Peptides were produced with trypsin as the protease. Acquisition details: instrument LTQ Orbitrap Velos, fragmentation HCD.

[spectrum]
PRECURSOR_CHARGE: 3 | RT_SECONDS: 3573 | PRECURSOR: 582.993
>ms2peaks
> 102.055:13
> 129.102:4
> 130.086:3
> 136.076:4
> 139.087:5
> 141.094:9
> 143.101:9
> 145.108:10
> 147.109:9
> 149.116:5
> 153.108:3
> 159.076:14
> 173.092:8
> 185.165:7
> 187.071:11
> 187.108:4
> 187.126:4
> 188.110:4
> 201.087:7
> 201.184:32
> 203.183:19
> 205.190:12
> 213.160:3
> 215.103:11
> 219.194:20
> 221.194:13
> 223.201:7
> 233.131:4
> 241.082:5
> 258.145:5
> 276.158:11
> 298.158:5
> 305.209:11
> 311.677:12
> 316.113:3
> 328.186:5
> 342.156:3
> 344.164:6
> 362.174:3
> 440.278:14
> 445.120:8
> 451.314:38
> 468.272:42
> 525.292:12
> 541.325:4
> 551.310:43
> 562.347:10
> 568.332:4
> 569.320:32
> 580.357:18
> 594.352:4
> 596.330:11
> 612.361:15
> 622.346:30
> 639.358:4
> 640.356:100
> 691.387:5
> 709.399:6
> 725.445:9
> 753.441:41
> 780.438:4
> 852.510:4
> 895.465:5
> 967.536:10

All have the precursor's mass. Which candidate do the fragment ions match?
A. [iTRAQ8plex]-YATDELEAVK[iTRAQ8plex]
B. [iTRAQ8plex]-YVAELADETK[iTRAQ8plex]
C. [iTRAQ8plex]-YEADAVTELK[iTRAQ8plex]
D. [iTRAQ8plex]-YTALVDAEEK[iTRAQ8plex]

Option: D; peptide: [iTRAQ8plex]-YTALVDAEEK[iTRAQ8plex].

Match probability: 0.99
Matched peaks:
mz,ion
102.055,imm. E
136.076,imm. Y
159.076,internal DA-CO
173.092,internal TA
185.165,internal LV-CO
187.071,internal DA
187.108,internal VD-CO
201.087,internal AE
213.160,internal LV
215.103,internal VD
305.209,whole tag
316.113,internal DAE
328.186,internal LVD
440.278,a1
451.314,y1
468.272,b1
541.325,a2
551.310,b2-H2O
562.347,y2-H2O
569.320,b2
580.357,y2
612.361,a3
622.346,b3-H2O
640.356,b3
691.387,y3-H2O
709.399,y3
725.445,a4
753.441,b4
780.438,y4
852.510,b5
895.465,y5
967.536,b6